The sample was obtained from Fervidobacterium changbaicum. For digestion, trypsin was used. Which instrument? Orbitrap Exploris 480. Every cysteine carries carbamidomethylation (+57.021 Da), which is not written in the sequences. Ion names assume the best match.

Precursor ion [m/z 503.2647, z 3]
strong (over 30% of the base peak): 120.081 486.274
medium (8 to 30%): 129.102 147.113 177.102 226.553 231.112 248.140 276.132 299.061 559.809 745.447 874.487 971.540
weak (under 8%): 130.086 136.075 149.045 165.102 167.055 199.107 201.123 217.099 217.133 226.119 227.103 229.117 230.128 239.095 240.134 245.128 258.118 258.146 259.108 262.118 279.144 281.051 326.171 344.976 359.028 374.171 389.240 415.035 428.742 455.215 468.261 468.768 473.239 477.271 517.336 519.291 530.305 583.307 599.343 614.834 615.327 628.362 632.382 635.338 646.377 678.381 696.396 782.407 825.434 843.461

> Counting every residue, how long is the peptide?
It contains 13 residues.

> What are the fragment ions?
imm(F) = 120.08 | y8^2 = 486.27 | y8 = 971.54 | y6 = 745.45 | int. FQ-CO = 248.14 | y9^2 = 559.81 | y7 = 874.49 | int. FQ = 276.13 | y1 = 147.11 | y1-H2O = 129.10 | int. PE = 227.10 | y10-NH3^2 = 615.33 | y5 = 646.38 | b3 = 262.12 | y1-NH3 = 130.09 | int. PE-CO = 199.11 | y8-H2O^2 = 477.27 | int. FP-CO = 217.13 | y4 = 517.34 | int. PEVEKL = 696.40 | int. PEV = 326.17 | y3 = 389.24 | y2-H2O = 258.15 | int. PEVEK = 583.31 | int. FP = 245.13 | y10-H2O^2 = 614.83 | int. EV-CO = 201.12 | int. PEVE = 455.22 | int. EV = 229.12 | y5-H2O = 628.36 | int. FPE = 374.17 | y7-H2O^2 = 428.74 | int. FPEV = 473.24

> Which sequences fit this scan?
GGFQFPEVEKLEK
Chance of being right: 99%

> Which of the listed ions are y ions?
y1, y3, y4, y5, y6, y7, y8 and y9.

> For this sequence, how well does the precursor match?
m/z calculated: 503.2646. Resulting error: +0.3 ppm.

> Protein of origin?
ABC transporter substrate-binding protein (CBS1_02065, A0ABX5QQP1), residues 105 to 117.